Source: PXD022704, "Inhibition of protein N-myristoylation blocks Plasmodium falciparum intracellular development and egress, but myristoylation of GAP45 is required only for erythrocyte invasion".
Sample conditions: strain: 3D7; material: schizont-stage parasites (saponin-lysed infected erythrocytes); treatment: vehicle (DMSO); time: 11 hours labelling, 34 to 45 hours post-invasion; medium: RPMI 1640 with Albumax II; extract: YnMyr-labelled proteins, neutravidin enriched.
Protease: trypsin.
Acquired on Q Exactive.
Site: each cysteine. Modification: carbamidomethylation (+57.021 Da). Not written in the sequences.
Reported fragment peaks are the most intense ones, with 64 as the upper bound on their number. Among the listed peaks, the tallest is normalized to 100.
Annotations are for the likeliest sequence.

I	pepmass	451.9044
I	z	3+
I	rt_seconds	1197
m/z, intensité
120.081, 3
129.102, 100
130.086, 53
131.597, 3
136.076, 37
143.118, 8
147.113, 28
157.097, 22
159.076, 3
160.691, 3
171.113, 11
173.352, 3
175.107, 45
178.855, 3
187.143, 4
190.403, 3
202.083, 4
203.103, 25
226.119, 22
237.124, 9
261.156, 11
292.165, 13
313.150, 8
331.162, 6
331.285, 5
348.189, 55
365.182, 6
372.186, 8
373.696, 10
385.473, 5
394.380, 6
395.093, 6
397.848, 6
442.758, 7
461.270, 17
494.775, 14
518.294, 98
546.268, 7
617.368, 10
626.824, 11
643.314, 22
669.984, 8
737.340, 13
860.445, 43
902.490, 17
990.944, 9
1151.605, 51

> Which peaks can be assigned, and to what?
129.102 is y1-H2O | 130.086 is y1-NH3 | 136.076 is imm(Y) | 143.118 is GI-CO internal | 147.113 is y1 | 157.097 is VG internal | 171.113 is GI internal | 175.107 is a2 | 202.083 is SN internal | 203.103 is b2 | 261.156 is y2 | 292.165 is YK internal | 331.162 is y3-NH3 | 348.189 is y3 | 372.186 is KEN internal | 461.270 is y4 | 494.775 is y9²⁺ | 518.294 is y5 | 617.368 is y6 | 626.824 is y11²⁺ | 737.340 is b6 | 860.445 is y8 | 1151.605 is y10

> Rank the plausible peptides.
TTYKENVGISNK 0.99